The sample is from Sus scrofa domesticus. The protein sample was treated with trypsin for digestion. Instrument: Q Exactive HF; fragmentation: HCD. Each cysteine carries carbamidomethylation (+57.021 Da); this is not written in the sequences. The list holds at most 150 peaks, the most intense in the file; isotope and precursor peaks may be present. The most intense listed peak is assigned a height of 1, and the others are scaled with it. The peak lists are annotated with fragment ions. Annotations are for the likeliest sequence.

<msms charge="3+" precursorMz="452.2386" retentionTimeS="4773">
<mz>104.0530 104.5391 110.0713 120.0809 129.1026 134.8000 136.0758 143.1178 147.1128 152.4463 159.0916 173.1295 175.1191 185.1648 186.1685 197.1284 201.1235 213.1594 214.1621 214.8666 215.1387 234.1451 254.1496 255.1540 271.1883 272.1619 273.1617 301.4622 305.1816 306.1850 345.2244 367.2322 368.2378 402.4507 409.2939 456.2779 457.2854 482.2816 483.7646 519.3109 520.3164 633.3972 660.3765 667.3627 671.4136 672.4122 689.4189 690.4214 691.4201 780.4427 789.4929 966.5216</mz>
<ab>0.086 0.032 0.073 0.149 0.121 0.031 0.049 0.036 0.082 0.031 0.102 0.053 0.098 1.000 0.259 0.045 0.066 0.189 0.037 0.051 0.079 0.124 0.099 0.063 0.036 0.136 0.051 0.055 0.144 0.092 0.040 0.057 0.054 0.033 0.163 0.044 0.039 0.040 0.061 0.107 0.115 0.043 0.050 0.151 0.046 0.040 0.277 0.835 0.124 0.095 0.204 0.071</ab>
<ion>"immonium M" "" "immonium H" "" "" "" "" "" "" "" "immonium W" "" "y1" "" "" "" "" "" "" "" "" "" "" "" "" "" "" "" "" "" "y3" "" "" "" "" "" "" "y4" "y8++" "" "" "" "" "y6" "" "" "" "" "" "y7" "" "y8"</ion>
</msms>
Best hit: MGTVWINAHGLR [90%]
PTMs: none
Precursor mass error: -2.7 ppm
Share of listed intensity explained: 13%
Bonds covered: 6 of 11
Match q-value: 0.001
Observed mass: 1353.694 Da
Residues the ladder does not order: M1-V4, N7-A8, G10-L11